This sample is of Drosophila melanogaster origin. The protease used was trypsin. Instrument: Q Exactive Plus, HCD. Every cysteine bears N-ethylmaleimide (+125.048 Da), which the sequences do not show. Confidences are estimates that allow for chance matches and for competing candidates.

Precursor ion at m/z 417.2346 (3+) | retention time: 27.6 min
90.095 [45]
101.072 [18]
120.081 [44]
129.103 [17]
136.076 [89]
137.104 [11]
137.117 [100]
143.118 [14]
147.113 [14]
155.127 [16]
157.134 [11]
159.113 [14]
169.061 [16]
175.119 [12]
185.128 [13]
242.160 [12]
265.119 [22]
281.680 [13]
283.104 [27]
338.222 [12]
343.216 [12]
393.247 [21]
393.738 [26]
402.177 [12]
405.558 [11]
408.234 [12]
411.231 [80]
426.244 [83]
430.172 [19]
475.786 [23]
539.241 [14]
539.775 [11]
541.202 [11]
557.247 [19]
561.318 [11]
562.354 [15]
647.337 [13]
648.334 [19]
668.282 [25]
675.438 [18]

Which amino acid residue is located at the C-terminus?
K, lysine.

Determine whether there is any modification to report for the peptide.
Affirmative: a heavy SILAC label on K7 and a heavy SILAC label on K11.

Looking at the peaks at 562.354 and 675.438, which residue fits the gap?
Between the peaks lies a gap of 113.084, matching leucine or isoleucine (L/I), for which the residue mass is 113.084.

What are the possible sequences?
QGNFQIK(+8.01)PSSK(+8.01)
Certainty: 99%

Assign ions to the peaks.
- a1, 101.072
- imm F, 120.081
- y1-H2O, 137.117
- y1, 155.127
- b2-NH3, 169.061
- y2, 242.160
- y5²⁺, 281.680
- b3-NH3, 283.104
- y6²⁺, 338.222
- y7-H2O²⁺, 393.247
- y7-NH3²⁺, 393.738
- y4-H2O, 408.234
- p-H2O³⁺, 411.231
- y4, 426.244
- b4-NH3, 430.172
- y8²⁺, 475.786
- b10-NH3²⁺, 539.775
- b5-H2O, 557.247
- y10²⁺, 561.318
- y5, 562.354
- y6, 675.438

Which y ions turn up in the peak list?
y1, y2, y4, y5, y6, y8 and y10.

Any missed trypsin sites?
No.